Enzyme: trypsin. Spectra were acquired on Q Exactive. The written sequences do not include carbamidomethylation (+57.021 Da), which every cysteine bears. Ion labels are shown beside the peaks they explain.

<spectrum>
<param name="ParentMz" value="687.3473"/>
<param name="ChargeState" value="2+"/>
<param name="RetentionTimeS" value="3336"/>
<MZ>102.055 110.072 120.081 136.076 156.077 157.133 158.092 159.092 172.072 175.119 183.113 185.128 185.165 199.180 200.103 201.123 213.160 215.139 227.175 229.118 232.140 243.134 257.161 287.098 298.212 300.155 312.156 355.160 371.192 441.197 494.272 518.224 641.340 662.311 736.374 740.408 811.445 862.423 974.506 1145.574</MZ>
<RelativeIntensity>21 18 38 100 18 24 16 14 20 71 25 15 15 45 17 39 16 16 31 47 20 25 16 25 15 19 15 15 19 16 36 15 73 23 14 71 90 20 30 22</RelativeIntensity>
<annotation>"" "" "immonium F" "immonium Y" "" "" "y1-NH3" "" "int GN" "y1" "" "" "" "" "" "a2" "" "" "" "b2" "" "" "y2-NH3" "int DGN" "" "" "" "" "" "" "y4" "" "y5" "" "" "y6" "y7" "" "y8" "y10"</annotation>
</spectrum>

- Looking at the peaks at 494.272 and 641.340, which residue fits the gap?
  Taking the difference yields 147.068, in agreement with phenylalanine (F), residue mass 147.068.

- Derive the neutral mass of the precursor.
  1372.680 Da, which is the difference m/z − 1.00728 multiplied by 2.

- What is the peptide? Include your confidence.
  LDGNYAVFGYVR
Reliability: 0.99
Competing matches: none close

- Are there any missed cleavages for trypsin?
  There are none.